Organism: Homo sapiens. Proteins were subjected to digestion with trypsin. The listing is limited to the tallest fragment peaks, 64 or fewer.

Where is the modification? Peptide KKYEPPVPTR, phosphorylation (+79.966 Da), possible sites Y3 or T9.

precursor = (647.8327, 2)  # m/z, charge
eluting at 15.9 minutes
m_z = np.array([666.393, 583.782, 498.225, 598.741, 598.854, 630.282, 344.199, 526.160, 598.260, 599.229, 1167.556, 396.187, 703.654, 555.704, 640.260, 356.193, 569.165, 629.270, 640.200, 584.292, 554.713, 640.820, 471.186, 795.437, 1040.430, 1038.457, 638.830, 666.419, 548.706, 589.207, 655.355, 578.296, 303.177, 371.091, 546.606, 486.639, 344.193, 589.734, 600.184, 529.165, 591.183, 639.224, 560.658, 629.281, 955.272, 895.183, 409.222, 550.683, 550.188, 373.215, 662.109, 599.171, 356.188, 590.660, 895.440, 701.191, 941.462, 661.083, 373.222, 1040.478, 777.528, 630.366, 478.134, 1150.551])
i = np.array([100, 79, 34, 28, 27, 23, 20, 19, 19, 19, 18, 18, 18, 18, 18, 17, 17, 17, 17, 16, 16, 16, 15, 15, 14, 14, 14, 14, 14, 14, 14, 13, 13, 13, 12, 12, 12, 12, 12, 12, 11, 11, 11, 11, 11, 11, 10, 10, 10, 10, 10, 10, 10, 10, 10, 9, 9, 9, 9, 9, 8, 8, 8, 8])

A fit to b4 at 629.270, y6 at 666.393 and y7 at 795.437 is obtained with Y3 and not with T9. The peptide is KKY(ph)EPPVPTR, with the modification on Y3.

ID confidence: confident
Annotated peaks: y3 = 373.222, y6 = 666.393, y7 = 795.437, y8 = 1038.457, y9²⁺ = 583.782, b4 = 629.270, y3-NH3 = 356.193, precursor-H2O²⁺ = 638.830